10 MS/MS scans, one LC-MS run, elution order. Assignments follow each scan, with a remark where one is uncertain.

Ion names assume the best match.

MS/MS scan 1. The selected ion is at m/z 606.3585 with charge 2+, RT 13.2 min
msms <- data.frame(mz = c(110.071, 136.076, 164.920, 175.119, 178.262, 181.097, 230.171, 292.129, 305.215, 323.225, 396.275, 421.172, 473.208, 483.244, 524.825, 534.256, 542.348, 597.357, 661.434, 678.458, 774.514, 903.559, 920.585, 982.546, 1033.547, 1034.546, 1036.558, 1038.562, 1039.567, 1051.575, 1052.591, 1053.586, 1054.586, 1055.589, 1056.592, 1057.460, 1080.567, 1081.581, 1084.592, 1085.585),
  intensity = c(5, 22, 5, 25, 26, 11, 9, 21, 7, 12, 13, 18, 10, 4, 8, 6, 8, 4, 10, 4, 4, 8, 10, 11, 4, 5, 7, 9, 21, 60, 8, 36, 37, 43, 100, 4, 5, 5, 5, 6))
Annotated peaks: 175.119 [y1 +R]; 678.458 [y3 +AK(tmtpro)]; 396.275 [y4++ +I]; 920.585 [y5 +E]; 524.825 [y6++ +Q]; 292.129 [b2 +YQ]; 421.172 [b3 +E]; 534.256 [b4 +I]; 661.434 [y3-NH3]; 774.514 [y4-NH3]; 903.559 [y5-NH3]; 597.357 [p-H2O++]; 136.076 [Imm-Y]; 305.215 [cleaved tag]
Proposed sequence: YQEIAK(tmtpro)R
Confidence in the match: very high, 98%
Runners-up: n/a
Calculated monoisotopic mass: 1210.6995 Da
Share of listed intensity explained: 26%
Observed mass: 1210.702 Da

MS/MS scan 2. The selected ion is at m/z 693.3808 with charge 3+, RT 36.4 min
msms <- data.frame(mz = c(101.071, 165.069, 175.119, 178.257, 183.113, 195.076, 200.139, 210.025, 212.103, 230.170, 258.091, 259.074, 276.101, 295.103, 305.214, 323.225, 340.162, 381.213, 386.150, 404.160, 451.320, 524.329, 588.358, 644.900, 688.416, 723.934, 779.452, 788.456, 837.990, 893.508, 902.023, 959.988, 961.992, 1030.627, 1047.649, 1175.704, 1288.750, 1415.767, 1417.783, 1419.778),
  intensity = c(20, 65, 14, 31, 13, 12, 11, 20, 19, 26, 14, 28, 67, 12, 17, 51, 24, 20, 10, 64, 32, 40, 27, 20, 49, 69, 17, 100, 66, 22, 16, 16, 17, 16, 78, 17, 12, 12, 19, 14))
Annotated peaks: 451.320 [y1 +K(tmtpro)]; 1047.649 [y6]; 524.329 [y6++]; 1175.704 [y7 +Q]; 588.358 [y7++]; 644.900 [y8++ +L]; 688.416 [y9++ +S]; 723.934 [y10++ +A]; 788.456 [y11++ +E]; 837.990 [y12++ +V]; 902.023 [y13++ +Q]; 276.101 [b2 +M(ox)Q]; 404.160 [b3 +Q]; 1030.627 [y6-NH3]; 779.452 [y11-H2O++]; 893.508 [y13-NH3++]; 212.103 [b2-CH4SO]; 258.091 [b2-H2O]; 259.074 [b2-NH3]; 340.162 [b3-CH4SO]; 386.150 [b3-H2O]; 101.071 [Imm-Q]; 305.214 [cleaved tag]
Proposed sequence: M(ox)QQVEASLQPETLRK(tmtpro)
Confidence in the match: very high, 99%
Runners-up: n/a
Calculated monoisotopic mass: 2077.1162 Da
Share of listed intensity explained: 70%
Observed mass: 2077.121 Da

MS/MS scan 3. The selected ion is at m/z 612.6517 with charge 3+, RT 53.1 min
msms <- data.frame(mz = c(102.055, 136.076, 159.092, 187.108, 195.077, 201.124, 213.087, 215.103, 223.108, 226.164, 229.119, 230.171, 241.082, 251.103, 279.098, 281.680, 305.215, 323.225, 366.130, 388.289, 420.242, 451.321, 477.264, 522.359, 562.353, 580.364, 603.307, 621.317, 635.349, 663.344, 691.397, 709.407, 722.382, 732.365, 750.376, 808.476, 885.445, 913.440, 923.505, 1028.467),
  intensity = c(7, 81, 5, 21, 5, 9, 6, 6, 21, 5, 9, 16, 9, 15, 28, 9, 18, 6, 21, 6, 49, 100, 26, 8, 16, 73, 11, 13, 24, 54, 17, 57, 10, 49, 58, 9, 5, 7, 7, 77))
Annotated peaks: 451.321 [y1 +K(tmtpro)]; 226.164 [y1++]; 580.364 [y2 +E]; 709.407 [y3 +E]; 808.476 [y4 +V]; 923.505 [y5 +D]; 420.242 [b1 +(tmtpro)-N(deam)]; 477.264 [b2 +G]; 663.344 [b3 +W]; 750.376 [b4 +S]; 913.440 [b5 +Y]; 1028.467 [b6 +D]; 562.353 [y2-H2O]; 281.680 [y2-H2O++]; 691.397 [y3-H2O]; 732.365 [b4-H2O]; 635.349 [a3]; 722.382 [a4]; 885.445 [a5]; 187.108 [int DV-CO]; 201.124 [int VE-CO]; 215.103 [int DV]; 223.108 [int SY-CO]; 229.119 [int VE]; 251.103 [int SY]; 279.098 [int YD]; 366.130 [int SYD]; 102.055 [Imm-E]; 136.076 [Imm-Y]; 159.092 [Imm-W]; 305.215 [cleaved tag]
Proposed sequence: (tmtpro)-N(deam)GWSYDVEEK(tmtpro)
Confidence in the match: very high, 99%
Runners-up: n/a
Calculated monoisotopic mass: 1834.9234 Da
Share of listed intensity explained: 92%
Observed mass: 1834.933 Da

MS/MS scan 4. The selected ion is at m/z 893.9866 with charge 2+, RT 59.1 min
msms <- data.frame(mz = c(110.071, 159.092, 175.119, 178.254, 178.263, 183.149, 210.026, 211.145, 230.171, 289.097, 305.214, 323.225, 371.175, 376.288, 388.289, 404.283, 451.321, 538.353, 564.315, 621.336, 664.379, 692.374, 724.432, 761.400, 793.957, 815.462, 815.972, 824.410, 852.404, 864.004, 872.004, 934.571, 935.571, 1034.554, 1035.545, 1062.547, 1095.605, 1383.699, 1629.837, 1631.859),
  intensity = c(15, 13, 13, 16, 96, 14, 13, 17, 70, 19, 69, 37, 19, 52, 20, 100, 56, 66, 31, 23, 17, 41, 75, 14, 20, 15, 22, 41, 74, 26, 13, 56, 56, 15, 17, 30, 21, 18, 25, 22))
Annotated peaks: 451.321 [y1 +K(tmtpro)]; 538.353 [y2 +S]; 724.432 [y3 +W]; 934.571 [y5 +PI]; 404.283 [b1 +(tmtpro)-V]; 564.315 [b2 +C(cam)]; 621.336 [b3 +G]; 692.374 [b4 +A]; 852.404 [b5 +C(cam)]; 1062.547 [b7 +PI]; 376.288 [a1]; 664.379 [a4]; 824.410 [a5]; 1034.554 [a7]; 183.149 [int PI-CO]; 211.145 [int PI]; 289.097 [int C(cam)GA]; 371.175 [int C(cam)PI]; 159.092 [Imm-W]; 305.214 [cleaved tag]; 935.571 [y5 M+1]
Proposed sequence: (tmtpro)-VC(cam)GAC(cam)PIWSK(tmtpro) selected as M+1
Confidence in the match: very high, 99%
Runners-up: n/a
Calculated monoisotopic mass: 1784.9563 Da
Share of listed intensity explained: 64%
Observed mass: 1785.959 Da (M+1 peak)

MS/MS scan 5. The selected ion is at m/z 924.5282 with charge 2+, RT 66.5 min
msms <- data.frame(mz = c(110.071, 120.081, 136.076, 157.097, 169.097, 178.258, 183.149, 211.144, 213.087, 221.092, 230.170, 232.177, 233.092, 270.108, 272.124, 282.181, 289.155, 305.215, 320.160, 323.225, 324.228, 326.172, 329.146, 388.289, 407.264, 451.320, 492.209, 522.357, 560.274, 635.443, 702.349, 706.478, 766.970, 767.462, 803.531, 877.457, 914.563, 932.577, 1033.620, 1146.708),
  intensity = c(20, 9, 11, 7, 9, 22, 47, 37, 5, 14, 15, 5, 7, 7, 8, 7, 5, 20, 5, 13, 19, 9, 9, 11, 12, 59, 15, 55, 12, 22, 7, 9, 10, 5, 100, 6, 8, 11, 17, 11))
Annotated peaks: 451.320 [y1 +K(tmtpro)]; 522.357 [y2 +A]; 635.443 [y3 +I]; 706.478 [y4 +A]; 803.531 [y5 +P]; 932.577 [y6 +E]; 1033.620 [y7 +T]; 1146.708 [y8 +L]; 221.092 [b2 +YG]; 320.160 [b3 +V]; 492.209 [b5 +GD]; 702.349 [b7 +PI]; 914.563 [y6-H2O]; 157.097 [int GV]; 169.097 [int PA]; 183.149 [int PI-CO]; 211.144 [int PI]; 213.087 [int DP]; 270.108 [int GDP]; 272.124 [int VGD]; 282.181 [int PAI]; 324.228 [int PIL]; 326.172 [int DPI]; 329.146 [int GVGD]; 136.076 [Imm-Y]; 305.215 [cleaved tag]
Proposed sequence: YGVGDPILTEPAIAK(tmtpro)
Confidence in the match: very high, 99%
Runners-up: n/a
Calculated monoisotopic mass: 1847.0365 Da
Share of listed intensity explained: 78%
Observed mass: 1847.042 Da

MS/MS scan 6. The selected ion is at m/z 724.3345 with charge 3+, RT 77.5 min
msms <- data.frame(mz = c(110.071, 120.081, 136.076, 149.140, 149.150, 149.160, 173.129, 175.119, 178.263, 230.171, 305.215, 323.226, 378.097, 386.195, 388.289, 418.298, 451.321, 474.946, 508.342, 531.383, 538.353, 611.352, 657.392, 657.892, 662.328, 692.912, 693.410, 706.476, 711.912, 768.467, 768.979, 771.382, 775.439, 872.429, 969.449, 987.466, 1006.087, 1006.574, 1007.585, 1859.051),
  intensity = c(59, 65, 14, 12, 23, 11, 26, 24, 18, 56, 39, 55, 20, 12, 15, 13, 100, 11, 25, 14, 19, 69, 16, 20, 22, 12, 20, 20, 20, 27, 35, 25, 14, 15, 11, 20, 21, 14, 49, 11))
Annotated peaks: 451.321 [y1 +K(tmtpro)]; 611.352 [y2 +C(cam)]; 771.382 [y3 +C(cam)]; 386.195 [y3++]; 872.429 [y4 +T]; 987.466 [y5 +D]; 969.449 [y5-H2O]; 173.129 [a2]; 378.097 [int M(ox)DD]; 120.081 [Imm-F]; 305.215 [cleaved tag]
Proposed sequence: TVM(ox)DDFAQFLDTC(cam)C(cam)K(tmtpro)
Confidence in the match: high, 85%
Runners-up: n/a
Calculated monoisotopic mass: 2169.9706 Da
Share of listed intensity explained: 37%
Observed mass: 2169.982 Da

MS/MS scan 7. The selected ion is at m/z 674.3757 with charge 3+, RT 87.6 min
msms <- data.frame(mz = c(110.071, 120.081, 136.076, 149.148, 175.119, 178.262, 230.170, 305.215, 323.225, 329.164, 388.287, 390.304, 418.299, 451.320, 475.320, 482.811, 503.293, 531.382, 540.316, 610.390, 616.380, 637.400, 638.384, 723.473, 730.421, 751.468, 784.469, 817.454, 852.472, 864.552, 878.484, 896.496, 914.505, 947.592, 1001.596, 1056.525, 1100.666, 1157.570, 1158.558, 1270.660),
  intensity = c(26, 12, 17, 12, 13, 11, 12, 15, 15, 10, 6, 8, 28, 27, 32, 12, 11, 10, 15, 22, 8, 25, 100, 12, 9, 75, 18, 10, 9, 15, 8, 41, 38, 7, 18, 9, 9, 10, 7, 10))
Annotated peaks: none made
Proposed sequence: not identified
Observed mass: 2020.105 Da

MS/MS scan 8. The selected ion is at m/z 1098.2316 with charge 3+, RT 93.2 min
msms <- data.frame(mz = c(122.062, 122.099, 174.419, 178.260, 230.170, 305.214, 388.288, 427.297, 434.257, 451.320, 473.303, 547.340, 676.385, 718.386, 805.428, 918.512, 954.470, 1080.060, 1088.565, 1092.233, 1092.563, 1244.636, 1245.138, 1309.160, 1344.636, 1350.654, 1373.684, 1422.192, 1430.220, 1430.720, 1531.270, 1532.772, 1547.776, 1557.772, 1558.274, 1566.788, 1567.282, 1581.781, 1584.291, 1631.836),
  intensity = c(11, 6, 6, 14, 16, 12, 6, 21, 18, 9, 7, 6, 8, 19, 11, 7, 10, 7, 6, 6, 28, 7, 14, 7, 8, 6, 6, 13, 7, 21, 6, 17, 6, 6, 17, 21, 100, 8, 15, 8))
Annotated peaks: 451.320 [y1 +K(tmtpro)]; 1088.565 [y6]; 1631.836 [y13]; 1080.060 [y17++]; 1244.636 [y20++ +ISE]; 1309.160 [y21++ +E]; 1373.684 [y22++ +E]; 1430.220 [y23++ +L]; 434.257 [b1 +(tmtpro)-E]; 547.340 [b2 +L]; 676.385 [b3 +E]; 805.428 [b4 +E]; 918.512 [b5 +I]; 1092.233 [p-H2O+++]; 1092.563 [p-NH3+++]; 305.214 [cleaved tag]; 1245.138 [y20++ M+1]; 1430.720 [y23++ M+1]
Proposed sequence: (tmtpro)-ELEEISERLEEAGGATSVQIEMNK(tmtpro) + a sodium ion in place of a proton (+21.982 Da) (site open)
Confidence in the match: low, 40%
Runners-up: n/a
Observed mass: 3291.673 Da

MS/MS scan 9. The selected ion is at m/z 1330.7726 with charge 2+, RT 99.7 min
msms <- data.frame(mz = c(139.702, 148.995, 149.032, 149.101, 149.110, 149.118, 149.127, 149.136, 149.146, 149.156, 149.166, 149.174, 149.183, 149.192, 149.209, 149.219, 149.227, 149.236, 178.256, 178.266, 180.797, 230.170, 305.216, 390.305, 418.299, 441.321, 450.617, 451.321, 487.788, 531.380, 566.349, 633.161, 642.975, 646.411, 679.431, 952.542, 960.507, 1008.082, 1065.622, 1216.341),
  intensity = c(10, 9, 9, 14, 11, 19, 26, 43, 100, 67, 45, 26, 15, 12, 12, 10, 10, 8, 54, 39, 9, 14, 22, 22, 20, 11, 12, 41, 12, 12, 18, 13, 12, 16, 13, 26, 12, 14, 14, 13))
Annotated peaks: 451.321 [y1 +K(tmtpro)]; 566.349 [y2 +D]; 679.431 [y3 +L]; 952.542 [y5 +SW]; 1065.622 [y6 +I]; 418.299 [b1 +(tmtpro)-I]; 531.380 [b2 +L]; 646.411 [b3 +D]; 390.305 [a1]; 305.216 [cleaved tag]
Proposed sequence: (tmtpro)-ILDK(tmtpro)C(cam)NEIISWLDK(tmtpro) selected as M+1
Confidence in the match: very high, 98%
Runners-up: n/a
Calculated monoisotopic mass: 2658.5236 Da
Share of listed intensity explained: 24%
Observed mass: 2659.531 Da (M+1 peak)

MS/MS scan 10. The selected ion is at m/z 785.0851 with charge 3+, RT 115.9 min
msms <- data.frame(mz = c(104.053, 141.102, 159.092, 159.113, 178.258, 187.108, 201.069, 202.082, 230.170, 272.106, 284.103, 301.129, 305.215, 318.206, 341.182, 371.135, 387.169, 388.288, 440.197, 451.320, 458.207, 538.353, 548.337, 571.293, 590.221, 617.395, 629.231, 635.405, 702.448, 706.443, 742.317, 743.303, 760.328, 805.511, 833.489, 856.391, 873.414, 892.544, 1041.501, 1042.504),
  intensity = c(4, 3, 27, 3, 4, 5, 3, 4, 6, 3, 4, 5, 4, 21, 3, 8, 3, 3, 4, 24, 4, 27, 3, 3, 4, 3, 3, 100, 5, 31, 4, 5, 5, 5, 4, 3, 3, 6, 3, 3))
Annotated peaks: 451.320 [y1 +K(tmtpro)]; 538.353 [y2 +S]; 635.405 [y3 +P]; 318.206 [y3++]; 706.443 [y4 +A]; 805.511 [y5 +V]; 892.544 [y6 +S]; 590.221 [b5]; 760.328 [b7 +GI]; 873.414 [b8 +I]; 617.395 [y3-H2O]; 371.135 [b3-H2O]; 629.231 [b6-H2O]; 742.317 [b7-H2O]; 743.303 [b7-NH3]; 856.391 [b8-NH3]; 1041.501 [b10-H2O]; 159.113 [int SV-CO]; 187.108 [int SV]; 202.082 [int NS]; 301.129 [int WN]; 104.053 [Imm-M]; 159.092 [Imm-W]; 305.215 [cleaved tag]; 1042.504 [b10-H2O M+1]
Proposed sequence: DSWNSGIISVMSALSVAPSK(tmtpro)
Confidence in the match: high, 90%
Runners-up: n/a
Calculated monoisotopic mass: 2352.2320 Da
Share of listed intensity explained: 85%
Observed mass: 2352.233 Da

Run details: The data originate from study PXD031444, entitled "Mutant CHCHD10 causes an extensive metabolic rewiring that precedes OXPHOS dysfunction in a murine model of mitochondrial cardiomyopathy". The sample was sourced from Mus musculus. The peptides result from digestion with trypsin. Measured on Orbitrap Fusion Lumos (HCD).